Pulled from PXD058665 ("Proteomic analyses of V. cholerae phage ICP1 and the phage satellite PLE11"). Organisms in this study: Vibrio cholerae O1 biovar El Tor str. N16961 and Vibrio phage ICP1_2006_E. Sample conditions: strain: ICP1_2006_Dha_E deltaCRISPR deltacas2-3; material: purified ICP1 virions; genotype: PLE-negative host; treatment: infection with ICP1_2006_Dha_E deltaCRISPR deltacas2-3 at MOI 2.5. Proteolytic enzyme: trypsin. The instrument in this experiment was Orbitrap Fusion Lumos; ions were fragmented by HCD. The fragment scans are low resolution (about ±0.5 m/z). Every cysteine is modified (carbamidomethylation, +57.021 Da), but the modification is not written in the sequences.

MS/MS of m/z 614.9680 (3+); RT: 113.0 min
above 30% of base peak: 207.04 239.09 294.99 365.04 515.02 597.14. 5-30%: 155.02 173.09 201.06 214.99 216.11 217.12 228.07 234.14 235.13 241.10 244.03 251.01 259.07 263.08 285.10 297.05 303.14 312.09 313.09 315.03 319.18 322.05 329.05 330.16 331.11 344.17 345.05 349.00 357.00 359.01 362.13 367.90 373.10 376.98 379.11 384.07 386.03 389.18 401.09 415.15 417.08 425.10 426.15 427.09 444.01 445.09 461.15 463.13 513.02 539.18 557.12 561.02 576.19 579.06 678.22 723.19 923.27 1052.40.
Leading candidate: SFSLNELEAEFDVQSK (99%)
Elemental formula: C81H123N19O30
Explained intensity: 21%
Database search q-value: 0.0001
Neutral mass: 1841.882 Da
Peak assignments: 207.04 (a(2)+); 234.14 (y(2)+); 235.13 (b(2)+); 322.05 (b(3)+); 345.05 (y(3)-NH3+); 362.13 (y(3)+); 417.08 (b(4)-H2O+); 461.15 (y(4)+); 576.19 (y(5)+); 678.22 (b(6)+); 723.19 (y(6)+); 923.27 (y(8)+); 1052.40 (y(9)+)